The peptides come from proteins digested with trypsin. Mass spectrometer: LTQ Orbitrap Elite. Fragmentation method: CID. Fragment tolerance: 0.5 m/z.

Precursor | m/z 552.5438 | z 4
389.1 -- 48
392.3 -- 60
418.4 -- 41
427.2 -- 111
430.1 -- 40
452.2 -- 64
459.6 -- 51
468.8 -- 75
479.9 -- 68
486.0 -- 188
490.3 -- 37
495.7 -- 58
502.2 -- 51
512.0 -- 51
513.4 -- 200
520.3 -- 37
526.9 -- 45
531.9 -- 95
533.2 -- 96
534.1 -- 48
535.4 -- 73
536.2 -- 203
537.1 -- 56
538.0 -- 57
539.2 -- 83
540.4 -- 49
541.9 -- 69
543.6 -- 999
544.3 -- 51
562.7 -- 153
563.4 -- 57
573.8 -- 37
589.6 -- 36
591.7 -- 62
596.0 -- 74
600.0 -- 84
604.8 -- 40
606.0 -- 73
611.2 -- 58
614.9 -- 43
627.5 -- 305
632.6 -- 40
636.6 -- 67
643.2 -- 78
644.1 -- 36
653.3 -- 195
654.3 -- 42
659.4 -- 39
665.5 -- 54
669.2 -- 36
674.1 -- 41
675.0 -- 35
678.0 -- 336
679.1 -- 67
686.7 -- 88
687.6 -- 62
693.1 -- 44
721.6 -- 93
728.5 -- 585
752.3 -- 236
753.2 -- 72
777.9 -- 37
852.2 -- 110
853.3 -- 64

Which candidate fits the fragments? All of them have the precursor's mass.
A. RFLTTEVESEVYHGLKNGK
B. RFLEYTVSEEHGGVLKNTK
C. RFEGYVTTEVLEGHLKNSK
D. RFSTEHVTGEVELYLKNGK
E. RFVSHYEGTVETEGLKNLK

Answer: C

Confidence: high
Peak assignments:
- 427.2: b7²⁺
- 486.0: y13³⁺
- 490.3: b4
- 513.4: y9²⁺
- 533.2: b9-H2O²⁺
- 562.7: y10²⁺
- 627.5: y11²⁺
- 653.3: b5
- 654.3: b5+i
- 678.0: y12²⁺
- 728.5: y13²⁺
- 752.3: b6
- 753.2: b6+i